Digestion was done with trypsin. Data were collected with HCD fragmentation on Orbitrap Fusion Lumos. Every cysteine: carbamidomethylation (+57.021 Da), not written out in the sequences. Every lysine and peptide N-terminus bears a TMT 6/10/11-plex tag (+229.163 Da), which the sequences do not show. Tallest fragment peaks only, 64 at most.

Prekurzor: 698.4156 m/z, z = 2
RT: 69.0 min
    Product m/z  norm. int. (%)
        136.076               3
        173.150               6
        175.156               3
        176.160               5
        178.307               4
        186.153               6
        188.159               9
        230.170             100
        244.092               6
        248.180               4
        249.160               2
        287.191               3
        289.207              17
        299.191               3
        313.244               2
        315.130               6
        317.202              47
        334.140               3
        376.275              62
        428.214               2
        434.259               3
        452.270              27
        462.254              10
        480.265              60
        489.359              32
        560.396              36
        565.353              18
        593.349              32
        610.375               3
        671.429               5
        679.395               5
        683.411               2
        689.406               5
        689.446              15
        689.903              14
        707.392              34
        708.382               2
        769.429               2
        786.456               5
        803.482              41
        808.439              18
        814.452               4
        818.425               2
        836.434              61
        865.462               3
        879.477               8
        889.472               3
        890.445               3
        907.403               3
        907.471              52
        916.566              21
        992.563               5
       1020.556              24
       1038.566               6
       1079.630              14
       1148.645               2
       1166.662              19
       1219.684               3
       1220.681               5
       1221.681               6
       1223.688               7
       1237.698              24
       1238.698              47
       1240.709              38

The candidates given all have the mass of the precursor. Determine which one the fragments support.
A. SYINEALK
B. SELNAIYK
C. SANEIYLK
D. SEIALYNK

SYINEALK, option A. Matched b and y ions stand at 14 for A, 4 for B, 6 for C and 4 for D.

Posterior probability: 99%
Peak identities: 136.08 -> Imm-Y, 230.17 -> cleaved tag, 244.09 -> int. NE, 289.21 -> a1, 315.13 -> int. NEA, 317.20 -> b1, 376.28 -> y1, 428.21 -> int. INEA, 452.27 -> a2, 462.25 -> b2-H2O, 480.27 -> b2, 489.36 -> y2, 560.40 -> y3, 565.35 -> a3, 593.35 -> b3, 671.43 -> y4-H2O, 679.40 -> a4, 689.41 -> precursor-H2O^2, 689.45 -> y4, 689.90 -> precursor-NH3^2, 707.39 -> b4, 786.46 -> y5-NH3, 803.48 -> y5, 808.44 -> a5, 818.43 -> b5-H2O, 836.43 -> b5, 879.48 -> a6, 890.45 -> b6-NH3, 907.47 -> b6, 916.57 -> y6, 992.56 -> a7, 1020.56 -> b7, 1079.63 -> y7